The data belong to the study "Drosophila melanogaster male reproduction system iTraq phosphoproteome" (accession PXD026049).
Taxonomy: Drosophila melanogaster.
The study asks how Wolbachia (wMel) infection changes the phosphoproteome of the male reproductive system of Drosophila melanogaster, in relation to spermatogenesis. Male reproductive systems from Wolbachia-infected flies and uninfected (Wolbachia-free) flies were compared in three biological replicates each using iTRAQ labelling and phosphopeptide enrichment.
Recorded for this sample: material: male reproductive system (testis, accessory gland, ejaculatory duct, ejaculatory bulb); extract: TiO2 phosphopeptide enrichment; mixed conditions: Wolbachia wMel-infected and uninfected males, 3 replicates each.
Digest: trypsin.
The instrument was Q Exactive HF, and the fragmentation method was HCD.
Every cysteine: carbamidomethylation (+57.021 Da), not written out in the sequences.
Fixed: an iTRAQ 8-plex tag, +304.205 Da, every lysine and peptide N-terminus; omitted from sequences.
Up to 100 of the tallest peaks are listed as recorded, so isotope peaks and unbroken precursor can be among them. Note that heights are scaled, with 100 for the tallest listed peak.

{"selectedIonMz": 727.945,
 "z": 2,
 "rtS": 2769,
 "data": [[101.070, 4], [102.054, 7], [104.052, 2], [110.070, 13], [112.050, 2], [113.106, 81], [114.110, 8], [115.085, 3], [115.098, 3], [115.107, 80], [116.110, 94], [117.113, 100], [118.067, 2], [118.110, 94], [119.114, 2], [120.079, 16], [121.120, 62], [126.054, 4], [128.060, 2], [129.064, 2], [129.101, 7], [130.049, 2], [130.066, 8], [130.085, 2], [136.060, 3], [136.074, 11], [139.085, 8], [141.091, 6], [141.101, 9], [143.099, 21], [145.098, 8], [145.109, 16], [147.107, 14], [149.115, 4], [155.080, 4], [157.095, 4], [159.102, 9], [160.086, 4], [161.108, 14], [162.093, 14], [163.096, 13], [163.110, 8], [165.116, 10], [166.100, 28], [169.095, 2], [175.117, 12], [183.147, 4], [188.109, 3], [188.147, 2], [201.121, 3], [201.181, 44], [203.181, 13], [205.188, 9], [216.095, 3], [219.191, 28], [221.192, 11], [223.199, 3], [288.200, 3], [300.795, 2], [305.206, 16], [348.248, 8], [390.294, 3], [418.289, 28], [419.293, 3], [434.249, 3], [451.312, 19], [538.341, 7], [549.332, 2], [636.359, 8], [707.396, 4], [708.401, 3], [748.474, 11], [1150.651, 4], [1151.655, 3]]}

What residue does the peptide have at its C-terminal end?
The residue is lysine (K).

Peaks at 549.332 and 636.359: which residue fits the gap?
They sit 87.027 apart, and that matches serine (S) (residue mass 87.032).

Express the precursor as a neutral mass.
The value is 1453.875 Da, the product of (m/z − 1.00728) and 2.

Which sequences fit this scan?
LMSAPLSK, secure, 99%

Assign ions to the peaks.
451.312 is y1, 538.341 is y2, 748.474 is y4, 418.289 is b1, 549.332 is b2, 636.359 is b3, 707.396 is b4, 390.294 is a1, 104.052 is immonium M, 305.206 is tag ion, 113.106 is tag reporter, 114.110 is tag reporter, 115.107 is tag reporter, 116.110 is tag reporter, 117.113 is tag reporter, 118.110 is tag reporter, 119.114 is tag reporter, 121.120 is tag reporter, 419.293 is b1 M+1, 708.401 is b4 M+1